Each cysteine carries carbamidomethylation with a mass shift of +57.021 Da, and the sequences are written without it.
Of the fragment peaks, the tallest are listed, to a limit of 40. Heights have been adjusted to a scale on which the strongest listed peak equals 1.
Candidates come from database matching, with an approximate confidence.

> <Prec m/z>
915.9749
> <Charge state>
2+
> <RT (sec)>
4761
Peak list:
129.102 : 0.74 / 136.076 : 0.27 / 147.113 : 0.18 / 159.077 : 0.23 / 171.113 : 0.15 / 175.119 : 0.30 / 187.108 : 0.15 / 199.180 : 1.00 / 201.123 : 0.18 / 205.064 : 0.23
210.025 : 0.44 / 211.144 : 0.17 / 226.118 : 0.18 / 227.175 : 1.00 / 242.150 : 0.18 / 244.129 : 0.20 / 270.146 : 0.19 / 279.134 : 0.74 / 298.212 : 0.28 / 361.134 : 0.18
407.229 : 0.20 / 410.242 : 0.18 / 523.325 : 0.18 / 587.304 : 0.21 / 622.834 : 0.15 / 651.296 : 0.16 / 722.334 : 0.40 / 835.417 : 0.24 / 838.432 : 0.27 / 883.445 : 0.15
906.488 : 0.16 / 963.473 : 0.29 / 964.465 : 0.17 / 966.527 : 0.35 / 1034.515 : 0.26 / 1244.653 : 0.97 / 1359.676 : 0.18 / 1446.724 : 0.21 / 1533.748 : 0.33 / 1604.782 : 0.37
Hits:
#1 LLASSDPLAQIAEDKPY - 99%
Monoisotopic mass: 1829.9411 Da
Bond coverage: 12 of 16
Protein match: Mannose-6-phosphate isomerase (MPI, P34949)
Interpreted peaks: 136.076 (Imm-Y); 159.077 (internal-AS); 199.180 (a2); 211.144 (internal-PL); 227.175 (b2); 242.150 (internal-QI); 244.129 (internal-DK); 279.134 (y2); 298.212 (b3); 361.134 (internal-ASSD); 407.229 (y3); 410.242 (internal-PLAQ); 523.325 (internal-PLAQI); 587.304 (b6); 622.834 (y11(2+)); 651.296 (y5); 722.334 (y6); 835.417 (y7); 963.473 (y8); 1034.515 (y9); 1244.653 (y11); 1359.676 (y12); 1446.724 (y13); 1533.748 (y14); 1604.782 (y15)

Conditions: The biological material was derived from Homo sapiens. Recorded for this sample: material: lung tissue; clinical group: lung adenocarcinoma tumor; method: nanoLC-MS/MS, Q Exactive Plus, data-dependent, label-free. Spectra were acquired by HCD fragmentation.